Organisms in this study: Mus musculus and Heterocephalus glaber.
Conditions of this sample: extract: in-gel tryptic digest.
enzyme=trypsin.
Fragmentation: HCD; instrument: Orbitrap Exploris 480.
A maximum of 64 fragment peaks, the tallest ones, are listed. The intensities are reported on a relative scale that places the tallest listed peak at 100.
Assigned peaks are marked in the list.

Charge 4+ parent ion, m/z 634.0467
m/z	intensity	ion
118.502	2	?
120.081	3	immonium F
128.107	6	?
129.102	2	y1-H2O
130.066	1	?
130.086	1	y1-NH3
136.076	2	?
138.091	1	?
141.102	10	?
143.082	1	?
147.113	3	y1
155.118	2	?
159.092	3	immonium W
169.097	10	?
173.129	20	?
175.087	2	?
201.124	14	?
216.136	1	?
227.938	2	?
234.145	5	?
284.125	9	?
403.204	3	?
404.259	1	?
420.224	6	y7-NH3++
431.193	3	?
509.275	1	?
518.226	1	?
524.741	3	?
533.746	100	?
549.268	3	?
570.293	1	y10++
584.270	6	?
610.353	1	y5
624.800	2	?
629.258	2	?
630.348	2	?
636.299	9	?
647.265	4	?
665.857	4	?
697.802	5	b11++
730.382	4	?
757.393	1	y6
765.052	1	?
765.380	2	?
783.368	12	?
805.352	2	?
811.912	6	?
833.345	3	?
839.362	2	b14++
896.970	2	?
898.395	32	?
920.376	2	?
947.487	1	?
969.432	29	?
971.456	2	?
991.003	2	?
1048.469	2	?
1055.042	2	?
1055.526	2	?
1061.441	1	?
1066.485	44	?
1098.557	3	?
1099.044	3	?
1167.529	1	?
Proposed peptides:
1. FWAHEHWGLDDPADVM[+15.9949]TFSKK, fairly confident, 90%
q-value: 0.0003 | Source protein: 4-aminobutyrate aminotransferase, mitochondrial (Abat, P61922) | Location: 338-358 | Stretches of unproven order: F1-D11, P12-D14, T17-K20